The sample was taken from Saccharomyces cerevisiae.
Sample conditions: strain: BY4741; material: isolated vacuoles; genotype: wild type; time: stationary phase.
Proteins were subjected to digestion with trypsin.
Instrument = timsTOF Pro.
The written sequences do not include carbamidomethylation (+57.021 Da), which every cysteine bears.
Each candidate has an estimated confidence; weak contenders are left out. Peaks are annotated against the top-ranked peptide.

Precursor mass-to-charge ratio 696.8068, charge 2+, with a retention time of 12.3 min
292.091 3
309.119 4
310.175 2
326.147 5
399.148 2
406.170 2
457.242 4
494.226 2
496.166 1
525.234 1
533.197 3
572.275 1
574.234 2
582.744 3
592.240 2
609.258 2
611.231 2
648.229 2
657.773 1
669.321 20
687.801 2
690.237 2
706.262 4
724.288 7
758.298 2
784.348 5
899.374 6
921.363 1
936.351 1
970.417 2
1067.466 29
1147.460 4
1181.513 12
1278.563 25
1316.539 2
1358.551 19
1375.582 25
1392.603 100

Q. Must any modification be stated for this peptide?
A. No.

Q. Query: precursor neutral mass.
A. The m/z less the proton mass (1.00728), all multiplied by 2, is 1391.599 Da.

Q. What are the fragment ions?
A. 309.119 [b3-NH3+] | 310.175 [y2+] | 326.147 [b3+] | 399.148 [int. PADD] | 406.170 [b4-NH3+] | 457.242 [y3+] | 494.226 [b5+] | 525.234 [y9-H2O++] | 572.275 [y4+] | 582.744 [y10-NH3++] | 592.240 [b6-NH3+] | 609.258 [b6+] | 611.231 [int. PADDPD] | 669.321 [y5+] | 687.801 [prec-H2O++] | 724.288 [b7+] | 784.348 [y6+] | 899.374 [y7+] | 936.351 [b9+] | 970.417 [y8+] | 1067.466 [y9+] | 1181.513 [y10+] | 1278.563 [y11+] | 1392.603 [prec+]

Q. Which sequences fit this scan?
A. NPNPADDPDFYK
Confidence: 0.99

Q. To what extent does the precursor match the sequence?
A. Expected m/z 696.8070; deviation -0.2 ppm.

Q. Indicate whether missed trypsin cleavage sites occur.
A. No site was missed.